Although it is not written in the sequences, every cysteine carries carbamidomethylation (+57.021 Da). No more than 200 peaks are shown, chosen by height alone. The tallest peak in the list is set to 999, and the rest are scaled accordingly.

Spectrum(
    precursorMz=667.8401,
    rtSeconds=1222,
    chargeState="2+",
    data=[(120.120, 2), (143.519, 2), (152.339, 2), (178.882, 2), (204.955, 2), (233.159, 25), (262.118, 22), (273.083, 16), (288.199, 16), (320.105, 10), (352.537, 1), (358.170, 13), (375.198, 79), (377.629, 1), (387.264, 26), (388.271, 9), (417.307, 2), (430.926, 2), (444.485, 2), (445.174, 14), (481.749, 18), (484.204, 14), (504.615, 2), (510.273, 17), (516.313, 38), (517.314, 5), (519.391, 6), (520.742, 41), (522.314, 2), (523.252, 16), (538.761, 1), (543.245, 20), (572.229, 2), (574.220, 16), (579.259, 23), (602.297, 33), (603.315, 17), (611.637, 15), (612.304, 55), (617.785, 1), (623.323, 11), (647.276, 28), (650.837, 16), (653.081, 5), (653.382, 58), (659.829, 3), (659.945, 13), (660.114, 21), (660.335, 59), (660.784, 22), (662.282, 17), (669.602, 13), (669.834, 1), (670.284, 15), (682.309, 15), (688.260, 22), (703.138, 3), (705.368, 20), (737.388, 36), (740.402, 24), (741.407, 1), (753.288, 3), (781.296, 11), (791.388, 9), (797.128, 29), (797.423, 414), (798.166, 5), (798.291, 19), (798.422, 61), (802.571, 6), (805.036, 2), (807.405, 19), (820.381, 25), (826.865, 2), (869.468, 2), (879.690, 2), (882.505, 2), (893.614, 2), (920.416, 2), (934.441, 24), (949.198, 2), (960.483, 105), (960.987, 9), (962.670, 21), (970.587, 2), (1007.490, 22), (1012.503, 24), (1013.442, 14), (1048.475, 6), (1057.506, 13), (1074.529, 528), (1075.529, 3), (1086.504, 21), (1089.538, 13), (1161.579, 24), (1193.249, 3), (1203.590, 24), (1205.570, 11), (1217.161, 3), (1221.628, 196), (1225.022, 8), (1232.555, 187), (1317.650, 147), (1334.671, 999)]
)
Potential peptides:
1) LFNYGSHEVLR (0.99)
Mods: none | Theoretical neutral mass: 1333.6779 Da | Explained intensity: 62% | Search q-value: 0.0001 | Source protein: 1,4-alpha-glucan-branching enzyme (PDIGIT_LOCUS4141, A0A9W4U7Z1) | Position in protein: 324-334 | Order not fixed by the main ion series: L1-F2, L10-R11
Explained peaks: a2 = 233.159, y2 = 288.199, b3-NH3 = 358.170, b3 = 375.198, y3 = 387.264, y3 isotope = 388.271, y4 = 516.313, y4 isotope = 517.314, y10-H2O++ = 602.297, y5 = 653.382, b6 = 682.309, y6 = 740.402, y6 isotope = 741.407, y7 = 797.423, y7 isotope = 798.422, y8 = 960.483, y9-NH3 = 1057.506, y9 = 1074.529, y9 isotope = 1075.529, y10-H2O = 1203.590, precursor = 1334.671

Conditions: Sample from Periconia digitata. The sample: strain: Y3 (CNCM I-4278); material: mycelium. Proteins were proteolysed with trypsin. The mass spectrometer used for acquisition was timsTOF Pro.